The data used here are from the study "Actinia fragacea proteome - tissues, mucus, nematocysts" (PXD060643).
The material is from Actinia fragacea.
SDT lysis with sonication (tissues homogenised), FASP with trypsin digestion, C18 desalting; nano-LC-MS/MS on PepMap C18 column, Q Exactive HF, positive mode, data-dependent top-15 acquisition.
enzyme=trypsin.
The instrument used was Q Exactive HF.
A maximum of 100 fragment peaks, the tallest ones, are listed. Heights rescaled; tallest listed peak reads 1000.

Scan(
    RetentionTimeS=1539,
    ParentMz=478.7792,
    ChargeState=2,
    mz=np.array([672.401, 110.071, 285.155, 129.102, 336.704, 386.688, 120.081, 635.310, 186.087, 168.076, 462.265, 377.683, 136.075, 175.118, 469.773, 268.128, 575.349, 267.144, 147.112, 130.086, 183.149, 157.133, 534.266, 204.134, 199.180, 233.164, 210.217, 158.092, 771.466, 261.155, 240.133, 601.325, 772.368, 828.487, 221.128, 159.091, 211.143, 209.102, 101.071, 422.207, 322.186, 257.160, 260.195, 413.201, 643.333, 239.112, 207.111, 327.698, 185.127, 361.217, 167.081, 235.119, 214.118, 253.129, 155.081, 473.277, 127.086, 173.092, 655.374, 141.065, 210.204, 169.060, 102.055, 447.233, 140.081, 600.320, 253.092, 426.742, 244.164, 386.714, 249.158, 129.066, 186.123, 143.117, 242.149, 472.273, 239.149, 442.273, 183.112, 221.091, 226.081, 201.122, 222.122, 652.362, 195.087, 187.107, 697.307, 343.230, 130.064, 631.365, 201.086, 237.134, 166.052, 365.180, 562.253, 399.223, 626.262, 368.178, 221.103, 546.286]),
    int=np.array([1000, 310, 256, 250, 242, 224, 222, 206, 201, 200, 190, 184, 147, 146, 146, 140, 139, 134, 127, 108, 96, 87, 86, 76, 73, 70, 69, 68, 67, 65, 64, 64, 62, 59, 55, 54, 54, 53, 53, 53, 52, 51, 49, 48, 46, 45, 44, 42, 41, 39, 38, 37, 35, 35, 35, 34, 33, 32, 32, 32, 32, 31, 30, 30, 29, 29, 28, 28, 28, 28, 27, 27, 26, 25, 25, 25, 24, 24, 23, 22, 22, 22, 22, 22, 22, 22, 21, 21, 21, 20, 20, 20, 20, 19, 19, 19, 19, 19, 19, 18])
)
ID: QGVPLTSVR (0.99)
Modified residues: none
Molecular formula: C41H73N13O13
Monoisotopic mass: 955.5451 Da
Share of listed intensity explained: 45%
Backbone bonds with an ion: 7 of 8
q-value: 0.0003
Order not fixed by the main ion series: S7-V8
Peak annotations:
175.118,y1 +R
361.217,y3 +SV
462.265,y4 +T
575.349,y5 +L
672.401,y6 +P
336.704,y6^2
771.466,y7 +V
828.487,y8 +G
186.087,b2 +QG
285.155,b3 +V
655.374,y6-NH3
327.698,y6-H2O^2
168.076,b2-H2O
169.060,b2-NH3
267.144,b3-H2O
268.128,b3-NH3
365.180,b4-NH3
101.071,a1
158.092,a2
257.160,a3
469.773,prec-H2O^2
183.149,internal PL-CO
187.107,internal SV
211.143,internal PL
399.223,internal PLTS
Probably co-isolated: LAHTSWGGK, 2+, precursor 478.75. Ions: y1 147.112, b2 185.127, y2 204.134, y3 261.155, b3 322.186, y4 447.233, y5 534.266, y6 635.310, y7 772.368